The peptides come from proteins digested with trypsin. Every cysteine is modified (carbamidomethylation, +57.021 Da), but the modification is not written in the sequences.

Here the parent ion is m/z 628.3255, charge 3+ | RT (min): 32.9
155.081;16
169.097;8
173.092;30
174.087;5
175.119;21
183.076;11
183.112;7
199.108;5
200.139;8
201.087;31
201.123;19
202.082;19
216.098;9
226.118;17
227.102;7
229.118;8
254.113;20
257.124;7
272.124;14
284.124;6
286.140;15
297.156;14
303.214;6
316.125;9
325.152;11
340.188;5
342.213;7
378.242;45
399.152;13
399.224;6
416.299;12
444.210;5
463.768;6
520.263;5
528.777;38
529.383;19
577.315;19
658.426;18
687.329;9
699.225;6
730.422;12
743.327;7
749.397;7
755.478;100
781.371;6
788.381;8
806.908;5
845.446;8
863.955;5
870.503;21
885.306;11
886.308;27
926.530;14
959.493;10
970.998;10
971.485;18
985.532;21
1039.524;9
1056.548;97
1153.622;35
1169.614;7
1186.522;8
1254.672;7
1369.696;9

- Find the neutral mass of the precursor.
  The m/z less the proton mass (1.00728), all multiplied by 3, is 1881.955 Da.

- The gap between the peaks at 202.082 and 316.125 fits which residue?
  Here the gap is 114.043, a match for asparagine (N) with its residue mass of 114.043.

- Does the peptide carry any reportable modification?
  None.

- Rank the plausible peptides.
  - NSNLGDIIPNDQGEIKR 0.99

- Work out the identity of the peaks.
  m/z 174.087: a2
m/z 175.119: y1
m/z 200.139: y3-NH3^2+
m/z 202.082: b2
m/z 286.140: int. LGD
m/z 303.214: y2
m/z 316.125: b3
m/z 399.224: int. LGDI
m/z 416.299: y3
m/z 520.263: y9-NH3^2+
m/z 528.777: y9^2+
m/z 730.422: y6
m/z 845.446: y7
m/z 959.493: y8
m/z 1039.524: y9-NH3
m/z 1056.548: y9
m/z 1169.614: y10

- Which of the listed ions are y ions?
  y1, y2, y3, y6, y7, y8, y9 and y10.